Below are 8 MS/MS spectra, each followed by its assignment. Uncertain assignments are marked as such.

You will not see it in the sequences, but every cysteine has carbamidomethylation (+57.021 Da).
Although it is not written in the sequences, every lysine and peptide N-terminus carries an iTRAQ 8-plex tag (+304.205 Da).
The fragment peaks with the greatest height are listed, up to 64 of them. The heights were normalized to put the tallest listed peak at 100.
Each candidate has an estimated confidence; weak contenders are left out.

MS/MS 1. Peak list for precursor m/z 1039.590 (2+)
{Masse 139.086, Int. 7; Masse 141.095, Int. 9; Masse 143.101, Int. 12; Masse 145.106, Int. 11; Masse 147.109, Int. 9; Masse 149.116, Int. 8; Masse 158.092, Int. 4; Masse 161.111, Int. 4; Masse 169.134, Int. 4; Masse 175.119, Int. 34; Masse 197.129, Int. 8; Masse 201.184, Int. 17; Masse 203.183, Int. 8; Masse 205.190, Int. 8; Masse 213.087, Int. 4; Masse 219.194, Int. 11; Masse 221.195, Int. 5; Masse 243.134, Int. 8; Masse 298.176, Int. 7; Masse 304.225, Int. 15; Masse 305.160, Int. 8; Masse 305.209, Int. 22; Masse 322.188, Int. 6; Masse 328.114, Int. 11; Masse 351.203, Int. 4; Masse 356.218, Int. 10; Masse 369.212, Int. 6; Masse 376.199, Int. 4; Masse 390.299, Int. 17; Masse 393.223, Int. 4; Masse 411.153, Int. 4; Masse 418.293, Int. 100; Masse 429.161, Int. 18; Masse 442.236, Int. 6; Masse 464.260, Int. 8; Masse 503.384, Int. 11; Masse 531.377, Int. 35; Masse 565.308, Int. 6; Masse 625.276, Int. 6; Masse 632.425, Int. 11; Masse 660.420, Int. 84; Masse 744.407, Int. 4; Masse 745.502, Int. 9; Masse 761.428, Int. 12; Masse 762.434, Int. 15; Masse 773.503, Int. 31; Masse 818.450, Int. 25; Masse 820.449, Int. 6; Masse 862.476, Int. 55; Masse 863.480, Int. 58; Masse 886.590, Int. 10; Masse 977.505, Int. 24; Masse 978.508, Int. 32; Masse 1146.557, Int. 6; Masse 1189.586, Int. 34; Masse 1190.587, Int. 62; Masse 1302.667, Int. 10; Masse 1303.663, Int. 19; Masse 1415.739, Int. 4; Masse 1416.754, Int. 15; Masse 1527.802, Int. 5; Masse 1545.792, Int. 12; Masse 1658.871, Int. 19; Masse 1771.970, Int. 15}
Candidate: LLEIIPDDTPVTAAFR at M+3
Reliability: 99%
Peaks accounted for:
y1-NH3	158.092
internal PV-CO	169.134
y1	175.119
internal PV	197.129
internal PD	213.087
internal LE	243.134
internal TPV	298.176
y2-NH3	305.160
intact tag	305.209
y2	322.188
internal PDD	328.114
internal LEI	356.218
internal PVTA	369.212
y3-NH3	376.199
a1	390.299
y3	393.223
b1	418.293
internal PDDT	429.161
y4	464.260
a2	503.384
b2	531.377
y5	565.308
a3	632.425
b3	660.420
y7-NH3	744.407
y7	761.428
y7+i	762.434
b4	773.503
y15-H2O²⁺	820.449
y8	862.476
y8+i	863.480
b5	886.590
y9	977.505
y9+i	978.508
y11	1189.586
y11+i	1190.587
y12	1302.667
y12+i	1303.663
y13	1415.739
y13+i	1416.754

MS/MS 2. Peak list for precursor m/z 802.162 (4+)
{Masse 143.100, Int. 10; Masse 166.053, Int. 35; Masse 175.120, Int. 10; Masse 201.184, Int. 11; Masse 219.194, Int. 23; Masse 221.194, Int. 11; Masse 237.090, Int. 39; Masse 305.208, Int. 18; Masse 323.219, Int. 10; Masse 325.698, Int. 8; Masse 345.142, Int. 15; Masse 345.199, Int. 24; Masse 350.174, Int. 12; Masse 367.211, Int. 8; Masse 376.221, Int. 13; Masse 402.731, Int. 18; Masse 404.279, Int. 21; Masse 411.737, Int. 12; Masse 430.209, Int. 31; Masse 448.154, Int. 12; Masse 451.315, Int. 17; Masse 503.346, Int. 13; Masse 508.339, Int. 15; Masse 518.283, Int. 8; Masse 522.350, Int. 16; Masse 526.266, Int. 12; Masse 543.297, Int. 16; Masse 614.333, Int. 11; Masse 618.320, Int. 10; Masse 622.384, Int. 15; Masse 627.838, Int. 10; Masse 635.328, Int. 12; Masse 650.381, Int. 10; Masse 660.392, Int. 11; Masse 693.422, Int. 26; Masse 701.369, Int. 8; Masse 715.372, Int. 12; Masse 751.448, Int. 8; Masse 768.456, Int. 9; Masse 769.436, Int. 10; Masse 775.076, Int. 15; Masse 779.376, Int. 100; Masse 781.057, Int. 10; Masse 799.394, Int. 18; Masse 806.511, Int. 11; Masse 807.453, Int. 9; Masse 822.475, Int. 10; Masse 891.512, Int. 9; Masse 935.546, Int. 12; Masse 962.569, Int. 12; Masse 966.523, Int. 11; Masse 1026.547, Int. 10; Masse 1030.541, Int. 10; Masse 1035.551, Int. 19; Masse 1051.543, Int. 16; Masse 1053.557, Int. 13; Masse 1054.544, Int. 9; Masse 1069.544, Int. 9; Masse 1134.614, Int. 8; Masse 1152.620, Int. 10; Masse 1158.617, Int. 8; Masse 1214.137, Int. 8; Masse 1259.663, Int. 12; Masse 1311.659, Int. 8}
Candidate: VVM[Dioxidation]TASGSVTGADFSTFKPGFQIAM[Oxidation]
Reliability: 35%
Peaks accounted for:
y1	166.053
y2	237.090
internal TGAD	345.142
y3	350.174
b1	404.279
internal PGFQ	430.209
b2	503.346
internal PGFQIA	614.333
y6-CH4SO	618.320
y7-CH4SO	715.372
internal STFK	768.456
y7	779.376
b8-H2O	1051.543
b8	1069.544
b18²⁺	1214.137

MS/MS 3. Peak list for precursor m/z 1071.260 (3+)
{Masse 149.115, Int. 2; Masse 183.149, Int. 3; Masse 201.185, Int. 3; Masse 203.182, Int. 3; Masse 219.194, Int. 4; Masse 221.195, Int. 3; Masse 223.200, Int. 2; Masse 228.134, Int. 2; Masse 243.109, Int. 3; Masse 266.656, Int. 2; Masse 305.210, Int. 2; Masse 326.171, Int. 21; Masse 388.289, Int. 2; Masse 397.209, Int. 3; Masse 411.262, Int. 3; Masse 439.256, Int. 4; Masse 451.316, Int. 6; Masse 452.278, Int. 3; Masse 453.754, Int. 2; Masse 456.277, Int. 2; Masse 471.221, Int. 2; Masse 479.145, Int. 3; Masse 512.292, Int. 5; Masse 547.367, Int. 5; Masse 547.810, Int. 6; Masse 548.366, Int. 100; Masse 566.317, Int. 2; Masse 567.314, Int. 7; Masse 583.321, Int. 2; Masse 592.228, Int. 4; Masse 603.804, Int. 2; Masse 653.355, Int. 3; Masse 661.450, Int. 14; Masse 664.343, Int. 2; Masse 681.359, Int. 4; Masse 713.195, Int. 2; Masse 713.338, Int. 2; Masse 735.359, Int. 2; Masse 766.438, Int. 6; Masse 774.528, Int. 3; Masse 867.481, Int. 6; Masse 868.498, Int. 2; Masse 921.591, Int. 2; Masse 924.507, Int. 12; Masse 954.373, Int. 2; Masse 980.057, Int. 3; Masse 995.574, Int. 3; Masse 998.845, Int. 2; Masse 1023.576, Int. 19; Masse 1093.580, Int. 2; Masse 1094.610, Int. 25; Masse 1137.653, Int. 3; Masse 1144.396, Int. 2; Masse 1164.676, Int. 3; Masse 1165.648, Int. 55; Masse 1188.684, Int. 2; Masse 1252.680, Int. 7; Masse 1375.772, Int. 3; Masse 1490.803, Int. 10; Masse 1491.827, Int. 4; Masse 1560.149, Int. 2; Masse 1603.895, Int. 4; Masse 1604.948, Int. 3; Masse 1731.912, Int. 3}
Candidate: FNSLTGVAAPLDIQNIDTDM[Oxidation]IIPK at M+1
Reliability: 95%
Peaks accounted for:
internal NI	228.134
internal QN	243.109
intact tag	305.210
internal PLD	326.171
internal APLD	397.209
internal PLDI	439.256
y1	451.316
b1	452.278
internal DIQN	471.221
internal DTDM[Oxidation]	479.145
y2	548.366
b2	566.317
internal PLDIQ	567.314
b3	653.355
y3	661.450
b4	766.438
y4	774.528
b5	867.481
b6	924.507
a7	995.574
b7	1023.576
b8	1094.610
y7	1137.653
b9	1165.648
y8	1252.680
b11	1375.772
b12	1490.803
b13	1603.895

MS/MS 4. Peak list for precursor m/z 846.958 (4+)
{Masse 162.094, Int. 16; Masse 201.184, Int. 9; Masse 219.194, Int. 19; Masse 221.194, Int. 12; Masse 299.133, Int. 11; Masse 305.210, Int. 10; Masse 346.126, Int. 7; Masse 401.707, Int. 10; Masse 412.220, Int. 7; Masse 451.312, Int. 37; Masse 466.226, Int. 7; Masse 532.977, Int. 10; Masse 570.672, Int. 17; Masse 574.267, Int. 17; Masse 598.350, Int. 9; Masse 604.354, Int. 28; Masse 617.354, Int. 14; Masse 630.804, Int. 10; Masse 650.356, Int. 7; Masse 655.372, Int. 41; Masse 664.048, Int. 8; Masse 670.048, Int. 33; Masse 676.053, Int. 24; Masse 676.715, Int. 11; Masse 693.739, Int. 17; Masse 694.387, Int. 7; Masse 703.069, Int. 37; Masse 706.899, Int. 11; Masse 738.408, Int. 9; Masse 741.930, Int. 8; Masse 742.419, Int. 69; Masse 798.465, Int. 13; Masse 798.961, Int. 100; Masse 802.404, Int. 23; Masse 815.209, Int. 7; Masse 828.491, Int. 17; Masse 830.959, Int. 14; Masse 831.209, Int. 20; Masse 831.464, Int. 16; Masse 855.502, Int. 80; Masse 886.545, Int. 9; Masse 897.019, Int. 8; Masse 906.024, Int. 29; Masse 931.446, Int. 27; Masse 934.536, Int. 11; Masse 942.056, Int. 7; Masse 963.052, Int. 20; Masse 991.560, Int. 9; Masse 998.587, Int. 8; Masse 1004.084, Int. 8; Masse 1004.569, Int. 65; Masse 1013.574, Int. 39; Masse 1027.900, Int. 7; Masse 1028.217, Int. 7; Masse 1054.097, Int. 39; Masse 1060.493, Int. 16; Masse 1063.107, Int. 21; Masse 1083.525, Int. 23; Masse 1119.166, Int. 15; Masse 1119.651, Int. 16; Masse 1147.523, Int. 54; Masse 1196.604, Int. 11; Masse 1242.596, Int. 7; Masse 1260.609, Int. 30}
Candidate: KATM[Oxidation]QDLAILTGGTVISEEM[Dioxidation]GMK
Reliability: 60%
Could also be: KATM[Oxidation]QDLAILTGGTVISEEMGM[Dioxidation]K, 25%
The doubt is over which residue is modified.
Peaks accounted for (top candidate):
intact tag	305.210
y4²⁺	401.707
y1	451.312
y5²⁺	466.226
y7²⁺	574.267
y8²⁺	630.804
b6²⁺	650.356
b7²⁺	706.899
b8²⁺	742.419
b9²⁺	798.961
y4	802.404
parent-CH4SO⁴⁺	830.959
parent-CH4SO⁴⁺+i	831.209
parent-CH4SO⁴⁺+2i	831.464
b10²⁺	855.502
b11-H2O²⁺	897.019
b11²⁺	906.024
y5	931.446
b12²⁺	934.536
b13²⁺	963.052
b14-H2O²⁺	1004.569
b14²⁺	1013.574
b15-H2O²⁺	1054.097
y6	1060.493
b15²⁺	1063.107
b16²⁺	1119.651
y7	1147.523
y8-H2O	1242.596
y8	1260.609

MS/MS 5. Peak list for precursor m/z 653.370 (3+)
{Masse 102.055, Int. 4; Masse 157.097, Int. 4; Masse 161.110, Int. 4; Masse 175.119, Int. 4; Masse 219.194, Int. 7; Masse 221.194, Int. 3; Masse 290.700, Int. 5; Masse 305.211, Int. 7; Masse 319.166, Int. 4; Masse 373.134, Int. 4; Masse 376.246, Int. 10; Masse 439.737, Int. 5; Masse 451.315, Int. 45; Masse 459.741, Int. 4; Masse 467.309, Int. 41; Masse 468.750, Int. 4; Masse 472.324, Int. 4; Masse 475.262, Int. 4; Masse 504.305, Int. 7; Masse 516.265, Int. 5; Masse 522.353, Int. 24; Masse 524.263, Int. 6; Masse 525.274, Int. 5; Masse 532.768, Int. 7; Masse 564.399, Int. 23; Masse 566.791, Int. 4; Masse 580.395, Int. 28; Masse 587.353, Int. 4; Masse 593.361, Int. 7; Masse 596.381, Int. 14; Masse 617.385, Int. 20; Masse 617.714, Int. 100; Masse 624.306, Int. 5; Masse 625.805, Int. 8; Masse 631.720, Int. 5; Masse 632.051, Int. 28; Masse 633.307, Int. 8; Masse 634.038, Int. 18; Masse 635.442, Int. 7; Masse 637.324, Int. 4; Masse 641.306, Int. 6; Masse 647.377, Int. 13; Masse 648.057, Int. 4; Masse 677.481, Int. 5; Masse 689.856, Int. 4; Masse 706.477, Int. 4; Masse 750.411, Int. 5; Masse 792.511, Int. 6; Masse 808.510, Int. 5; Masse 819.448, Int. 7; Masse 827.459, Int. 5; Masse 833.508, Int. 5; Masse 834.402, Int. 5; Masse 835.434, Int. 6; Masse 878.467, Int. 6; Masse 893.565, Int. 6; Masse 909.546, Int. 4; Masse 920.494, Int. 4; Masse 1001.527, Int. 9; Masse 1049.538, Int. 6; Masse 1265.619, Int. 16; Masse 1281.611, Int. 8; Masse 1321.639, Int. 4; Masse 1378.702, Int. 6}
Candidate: ANM[Oxidation]IQADADALAK at M+2
Reliability: 99%
Peaks accounted for:
intact tag	305.211
b1	376.246
y1	451.315
y2	522.353
y3	635.442
b3	637.324
y4	706.477
b4	750.411
b5	878.467
b10	1321.639

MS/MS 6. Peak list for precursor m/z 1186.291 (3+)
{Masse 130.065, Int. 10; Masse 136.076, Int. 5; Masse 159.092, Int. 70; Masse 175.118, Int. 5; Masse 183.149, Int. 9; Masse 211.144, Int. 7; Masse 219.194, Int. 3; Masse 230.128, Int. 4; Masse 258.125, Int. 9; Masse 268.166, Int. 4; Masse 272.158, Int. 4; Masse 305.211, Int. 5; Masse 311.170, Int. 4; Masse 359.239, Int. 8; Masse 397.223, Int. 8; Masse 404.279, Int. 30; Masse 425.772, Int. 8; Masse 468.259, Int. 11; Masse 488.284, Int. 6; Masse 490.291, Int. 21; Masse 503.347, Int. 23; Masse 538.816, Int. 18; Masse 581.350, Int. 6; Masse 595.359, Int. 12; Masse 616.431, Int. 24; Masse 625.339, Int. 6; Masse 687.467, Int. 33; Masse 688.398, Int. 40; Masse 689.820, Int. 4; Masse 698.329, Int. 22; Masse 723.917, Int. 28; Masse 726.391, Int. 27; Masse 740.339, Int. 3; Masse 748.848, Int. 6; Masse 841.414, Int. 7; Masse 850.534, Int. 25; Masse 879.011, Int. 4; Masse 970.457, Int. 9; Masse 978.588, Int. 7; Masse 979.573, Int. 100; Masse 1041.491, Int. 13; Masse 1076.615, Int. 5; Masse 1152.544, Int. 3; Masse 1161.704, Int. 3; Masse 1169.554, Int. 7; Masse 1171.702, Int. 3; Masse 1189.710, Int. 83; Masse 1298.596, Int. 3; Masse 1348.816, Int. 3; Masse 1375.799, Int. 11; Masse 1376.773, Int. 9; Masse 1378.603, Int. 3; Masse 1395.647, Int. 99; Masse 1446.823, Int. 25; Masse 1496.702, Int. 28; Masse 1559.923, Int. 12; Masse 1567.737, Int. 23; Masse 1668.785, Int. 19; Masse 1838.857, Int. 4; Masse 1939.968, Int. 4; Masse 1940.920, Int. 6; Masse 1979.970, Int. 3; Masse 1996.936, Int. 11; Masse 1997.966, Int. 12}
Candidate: VVIAYEPIWAIGTGLTATPEQAQ[Deamidated]DTHEAIR at M+1
Reliability: 90%
Peaks accounted for:
immonium Y	136.076
immonium W	159.092
y1	175.118
internal PI-CO	183.149
internal PI	211.144
internal WA-CO	230.128
internal WA	258.125
internal IGT	272.158
intact tag	305.211
y3	359.239
internal PIW	397.223
b1	404.279
internal PIWA	468.259
y4	488.284
b2	503.347
b3	616.431
y5	625.339
b4	687.467
y12-NH3²⁺	689.820
y12²⁺	698.329
y6	726.391
y13-NH3²⁺	740.339
y13²⁺	748.848
y7	841.414
b5	850.534
y8	970.457
b6	979.573
y9	1041.491
b7	1076.615
y10-NH3	1152.544
y10	1169.554
b8-H2O	1171.702
b8	1189.710
y11	1298.596
b9	1375.799
y12-NH3	1378.603
y12	1395.647
b10	1446.823
y13	1496.702
b11	1559.923
y14	1567.737
y15	1668.785
y17	1838.857
y19	1996.936

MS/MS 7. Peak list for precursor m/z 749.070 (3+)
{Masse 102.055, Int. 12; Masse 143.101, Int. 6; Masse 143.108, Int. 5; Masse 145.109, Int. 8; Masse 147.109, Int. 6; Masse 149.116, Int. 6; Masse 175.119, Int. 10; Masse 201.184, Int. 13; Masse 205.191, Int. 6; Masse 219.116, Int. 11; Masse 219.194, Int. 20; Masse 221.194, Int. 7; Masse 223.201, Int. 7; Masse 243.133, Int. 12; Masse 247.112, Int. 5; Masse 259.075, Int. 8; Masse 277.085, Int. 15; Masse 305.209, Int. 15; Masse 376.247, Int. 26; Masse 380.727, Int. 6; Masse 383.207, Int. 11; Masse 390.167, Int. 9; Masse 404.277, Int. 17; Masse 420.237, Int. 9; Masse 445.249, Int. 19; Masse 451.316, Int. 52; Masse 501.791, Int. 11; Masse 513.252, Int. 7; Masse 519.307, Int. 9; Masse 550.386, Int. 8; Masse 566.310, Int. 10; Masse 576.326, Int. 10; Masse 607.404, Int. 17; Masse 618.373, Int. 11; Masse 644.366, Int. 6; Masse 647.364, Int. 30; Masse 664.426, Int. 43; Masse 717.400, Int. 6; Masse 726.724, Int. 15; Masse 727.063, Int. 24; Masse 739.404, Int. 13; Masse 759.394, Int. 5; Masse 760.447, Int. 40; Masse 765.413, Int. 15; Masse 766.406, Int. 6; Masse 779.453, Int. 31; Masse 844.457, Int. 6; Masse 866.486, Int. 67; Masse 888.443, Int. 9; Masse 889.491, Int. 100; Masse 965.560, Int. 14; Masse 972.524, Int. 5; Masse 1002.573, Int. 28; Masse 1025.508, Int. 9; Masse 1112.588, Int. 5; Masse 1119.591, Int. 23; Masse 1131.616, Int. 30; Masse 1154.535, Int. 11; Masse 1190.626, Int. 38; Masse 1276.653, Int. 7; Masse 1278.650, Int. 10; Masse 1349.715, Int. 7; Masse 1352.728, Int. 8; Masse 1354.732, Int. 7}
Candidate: VGDAIEIEM[Oxidation]VSDGGVK at M+2
Reliability: 99%
Peaks accounted for:
immonium E	102.055
internal M[Oxidation]V-CO	219.116
internal IE	243.133
internal M[Oxidation]V	247.112
internal EM[Oxidation]-H2O	259.075
internal EM[Oxidation]	277.085
intact tag	305.209
internal IEM[Oxidation]	390.167
b1	404.277
y1	451.316
y2	550.386
b3	576.326
y3	607.404
b4	647.364
y4	664.426
b5	760.447
y5	779.453
y6	866.486
b6	889.491
y7	965.560
b7	1002.573
y8	1112.588
b8	1131.616
b9	1278.650

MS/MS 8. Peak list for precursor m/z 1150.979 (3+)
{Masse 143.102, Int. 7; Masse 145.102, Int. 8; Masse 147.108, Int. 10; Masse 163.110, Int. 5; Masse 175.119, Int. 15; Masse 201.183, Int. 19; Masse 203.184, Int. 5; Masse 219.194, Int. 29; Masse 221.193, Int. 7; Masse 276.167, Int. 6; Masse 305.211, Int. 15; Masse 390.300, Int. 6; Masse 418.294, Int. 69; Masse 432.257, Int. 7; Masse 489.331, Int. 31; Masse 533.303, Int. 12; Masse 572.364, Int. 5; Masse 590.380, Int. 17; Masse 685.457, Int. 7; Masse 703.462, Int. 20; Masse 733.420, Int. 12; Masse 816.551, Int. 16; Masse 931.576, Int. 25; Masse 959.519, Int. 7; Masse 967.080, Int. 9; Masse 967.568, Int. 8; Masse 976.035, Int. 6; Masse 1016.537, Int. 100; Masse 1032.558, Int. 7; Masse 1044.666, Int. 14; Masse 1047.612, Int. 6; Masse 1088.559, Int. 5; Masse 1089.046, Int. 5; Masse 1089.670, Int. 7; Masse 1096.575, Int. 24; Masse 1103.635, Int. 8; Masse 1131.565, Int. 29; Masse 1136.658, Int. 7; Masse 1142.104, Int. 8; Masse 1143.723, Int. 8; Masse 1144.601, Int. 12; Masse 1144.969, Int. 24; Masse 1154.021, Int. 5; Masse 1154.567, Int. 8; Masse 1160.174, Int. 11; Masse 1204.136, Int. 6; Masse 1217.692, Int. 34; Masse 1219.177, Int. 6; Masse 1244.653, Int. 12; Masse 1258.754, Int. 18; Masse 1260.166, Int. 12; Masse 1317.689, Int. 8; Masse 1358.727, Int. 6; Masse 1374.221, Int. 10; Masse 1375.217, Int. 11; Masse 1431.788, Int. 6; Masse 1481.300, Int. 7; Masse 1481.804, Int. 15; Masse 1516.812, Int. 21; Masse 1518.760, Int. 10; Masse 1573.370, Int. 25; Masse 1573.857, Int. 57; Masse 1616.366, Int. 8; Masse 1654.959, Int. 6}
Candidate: LATIIDIVDQNKCLIDGPESITGVTR at M+1
Reliability: 99%
Peaks accounted for:
y1	175.119
y2	276.167
intact tag	305.211
a1	390.300
b1	418.294
y4	432.257
b2	489.331
y5	533.303
b3-H2O	572.364
b3	590.380
b4-H2O	685.457
b4	703.462
y7	733.420
b5	816.551
b6	931.576
y9	959.519
b12²⁺	967.080
y10	1016.537
y16²⁺	1032.558
b7	1044.666
y17²⁺	1096.575
b14²⁺	1103.635
y11	1131.565
b8	1143.723
parent-NH3³⁺	1144.969
b15²⁺	1160.174
b16²⁺	1217.692
y12	1244.653
b9	1258.754
y20²⁺	1260.166
y21²⁺	1317.689
y22²⁺	1374.221
y24²⁺	1481.300
y24²⁺+i	1481.804
y25²⁺	1516.812

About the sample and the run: Organism(s): Phaeodactylum tricornutum. The proteins underwent trypsin digestion. Instrument = LTQ Orbitrap Velos.